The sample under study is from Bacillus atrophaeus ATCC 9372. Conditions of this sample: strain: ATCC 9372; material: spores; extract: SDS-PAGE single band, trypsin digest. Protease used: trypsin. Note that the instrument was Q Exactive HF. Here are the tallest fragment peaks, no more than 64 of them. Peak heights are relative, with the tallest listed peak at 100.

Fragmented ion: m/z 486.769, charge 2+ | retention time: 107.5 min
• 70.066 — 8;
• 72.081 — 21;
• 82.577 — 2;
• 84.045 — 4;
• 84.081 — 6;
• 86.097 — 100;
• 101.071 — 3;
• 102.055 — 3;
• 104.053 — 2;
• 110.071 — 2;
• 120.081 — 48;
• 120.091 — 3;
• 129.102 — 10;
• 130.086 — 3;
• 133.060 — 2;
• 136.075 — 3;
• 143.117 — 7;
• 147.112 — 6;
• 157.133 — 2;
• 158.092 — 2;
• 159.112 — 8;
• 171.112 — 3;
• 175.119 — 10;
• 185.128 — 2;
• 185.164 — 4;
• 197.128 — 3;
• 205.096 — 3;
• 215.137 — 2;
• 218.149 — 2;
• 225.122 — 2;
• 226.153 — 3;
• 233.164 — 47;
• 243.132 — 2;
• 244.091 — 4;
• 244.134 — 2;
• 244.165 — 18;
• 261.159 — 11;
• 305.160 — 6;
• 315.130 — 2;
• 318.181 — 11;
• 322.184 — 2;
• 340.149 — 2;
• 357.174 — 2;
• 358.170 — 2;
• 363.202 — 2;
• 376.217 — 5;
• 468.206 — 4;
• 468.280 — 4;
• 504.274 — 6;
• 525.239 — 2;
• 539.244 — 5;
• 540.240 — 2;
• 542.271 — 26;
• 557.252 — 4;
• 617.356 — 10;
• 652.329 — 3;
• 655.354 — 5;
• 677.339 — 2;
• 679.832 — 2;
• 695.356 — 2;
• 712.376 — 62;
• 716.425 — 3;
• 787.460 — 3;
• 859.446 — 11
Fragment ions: imm. L/I = 86.097 | y6 = 712.376 | imm. F = 120.081 | a2 = 233.164 | y4 = 542.271 | b3 = 318.181 | b2 = 261.159 | y7 = 859.446 | y1 = 175.119 | int(GI-CO) = 143.117 | y2-NH3 = 305.160 | y5 = 655.354 | imm. Y = 136.075 | int(GI) = 171.112 | int(FG) = 205.096 | y4-NH3 = 525.239 | y2 = 322.184 | y1-NH3 = 158.092 | y6-NH3 = 695.356
Best hit: LFGIGYFR
P(correct): 99%
PTMs: none | Matched intensity: 65% | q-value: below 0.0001 | Source protein: Bacteriocin-associated integral membrane protein (BATR1942_20270, A0ABM5M486) | Location: 662-669 | Order not shown by the fragments: G5-Y6
Apparently also in the isolation window: ELDQALAVIQSAAK (3+), giving y1 = 147.112 | y2 = 218.149 | b2 = 243.132 | y4 = 376.217 | y5 = 504.274 | b5 = 557.252 | y6 = 617.356 | y7 = 716.425 | y8 = 787.460